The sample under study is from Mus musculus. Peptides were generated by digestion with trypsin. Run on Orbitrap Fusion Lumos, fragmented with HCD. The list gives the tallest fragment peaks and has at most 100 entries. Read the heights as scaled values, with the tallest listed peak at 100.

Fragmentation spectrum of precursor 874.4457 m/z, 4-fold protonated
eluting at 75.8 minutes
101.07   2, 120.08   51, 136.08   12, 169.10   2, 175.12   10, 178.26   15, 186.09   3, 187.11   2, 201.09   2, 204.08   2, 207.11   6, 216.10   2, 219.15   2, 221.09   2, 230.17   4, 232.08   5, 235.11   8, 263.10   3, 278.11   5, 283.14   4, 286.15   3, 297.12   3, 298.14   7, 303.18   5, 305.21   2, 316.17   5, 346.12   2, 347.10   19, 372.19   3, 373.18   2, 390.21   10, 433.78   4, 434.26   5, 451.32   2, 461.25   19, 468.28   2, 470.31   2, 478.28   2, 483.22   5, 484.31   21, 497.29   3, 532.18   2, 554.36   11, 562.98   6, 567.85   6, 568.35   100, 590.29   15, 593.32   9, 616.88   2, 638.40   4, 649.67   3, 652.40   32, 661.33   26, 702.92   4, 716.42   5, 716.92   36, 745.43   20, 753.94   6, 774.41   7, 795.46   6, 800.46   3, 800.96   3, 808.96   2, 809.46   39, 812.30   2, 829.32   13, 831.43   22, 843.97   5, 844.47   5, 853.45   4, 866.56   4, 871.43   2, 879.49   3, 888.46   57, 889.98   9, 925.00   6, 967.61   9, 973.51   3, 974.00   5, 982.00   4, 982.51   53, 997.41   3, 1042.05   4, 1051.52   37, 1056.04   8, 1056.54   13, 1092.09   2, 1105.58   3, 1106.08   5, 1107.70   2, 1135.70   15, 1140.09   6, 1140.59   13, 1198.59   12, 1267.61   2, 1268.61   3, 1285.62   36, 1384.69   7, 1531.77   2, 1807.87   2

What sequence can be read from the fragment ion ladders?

The uncharged mass of the precursor at m/z 874.4457 (4+) is 3493.754 Da.

Series: y; read from: C-terminus; start: water plus a proton (19.018):
y1 175.12: +156.10 = R
y2 303.18: +128.06 = Q
y3 390.21: +87.03 = S
y4 461.25: +71.04 = A
y5 590.29: +129.04 = E
y6 661.33: +71.04 = A
y7 774.41: +113.08 = L/I
y8 831.43: +57.02 = G
y9 888.46: +57.03 = G
y10 1051.52: +163.06 = Y
y11 1198.59: +147.07 = F
y12 1285.62: +87.03 = S
y13 1384.69: +99.07 = V
y14 1531.77: +147.08 = F
Remainder from the last y ion to MH+: 1962.99 = residues left unassigned

b series read N-terminus first; origin at a proton (1.007):
b1 434.26: +433.25 = E with the terminal +304.21
b2 866.56: +432.30 = K(+304.21)
b3 967.61: +101.05 = T
b5 1135.70: +168.09 = a gap (could be A + P, in either order)

b 1135.70 plus y 1531.77 differs from the neutral mass plus two protons by 828.30 = residues left unassigned

From these steps alone: [TMTpro]-EK[TMTpro]T<168.09><828.30>FVSFYGGLAEASQR. I and L are not distinguished.

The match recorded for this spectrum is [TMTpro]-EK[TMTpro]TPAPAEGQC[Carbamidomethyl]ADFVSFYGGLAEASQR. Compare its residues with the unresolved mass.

168.09: PA, 168.090 by calculation
828.30: PAEGQC[Carbamidomethyl]AD, 828.307 by calculation
Its calculated mass is 3493.743 Da, and the precursor gives 3493.754.

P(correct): 99%
Fragment assignments:
m/z 568.35: b5++
m/z 888.46: y9
m/z 982.51: b13++
m/z 120.08: imm. F
m/z 809.46: b10++
m/z 1051.52: y10
m/z 1285.62: y12
m/z 716.92: b8++
m/z 652.40: b7++
m/z 661.33: y6
m/z 831.43: y8
m/z 484.31: b3++
m/z 745.43: b9++
m/z 347.10: int. C[Carbamidomethyl]AD
m/z 461.25: y4
m/z 1135.70: b5
m/z 590.29: y5
m/z 1140.59: b16-NH3++
m/z 1056.54: b14++ M+1
m/z 1198.59: y11
m/z 136.08: imm. Y
m/z 175.12: y1
m/z 390.21: y3
m/z 967.61: b3
m/z 1056.04: b14++
m/z 235.11: int. SF
m/z 298.14: int. PAE
m/z 774.41: y7
m/z 1384.69: y13
m/z 1140.09: b16-H2O++
m/z 207.11: int. SF-CO
m/z 925.00: b12++
m/z 483.22: int. PAEGQ
m/z 232.08: int. C[Carbamidomethyl]A
m/z 434.26: b1
m/z 278.11: int. YGG
m/z 974.00: b13-NH3++
m/z 303.18: y2
m/z 1106.08: b15++ M+1
m/z 866.56: b2
m/z 433.78: b2++
m/z 800.96: b10-H2O++ M+1
m/z 263.10: int. DF
m/z 186.09: int. GQ
m/z 973.51: b13-H2O++
m/z 800.46: b10-H2O++
m/z 286.15: y2-NH3
m/z 1105.58: b15++
m/z 1268.61: y12-H2O M+1
m/z 169.10: int. PA
m/z 305.21: whole tag
m/z 216.10: int. SQ
m/z 1107.70: a5
m/z 187.11: int. VS
m/z 101.07: imm. Q
m/z 201.09: int. AE
m/z 1267.61: y12-H2O
m/z 373.18: y3-NH3
m/z 204.08: int. C[Carbamidomethyl]A-CO
m/z 346.12: int. GQC[Carbamidomethyl]
m/z 221.09: int. YG
m/z 616.88: b6++
m/z 1531.77: y14
m/z 871.43: y9-NH3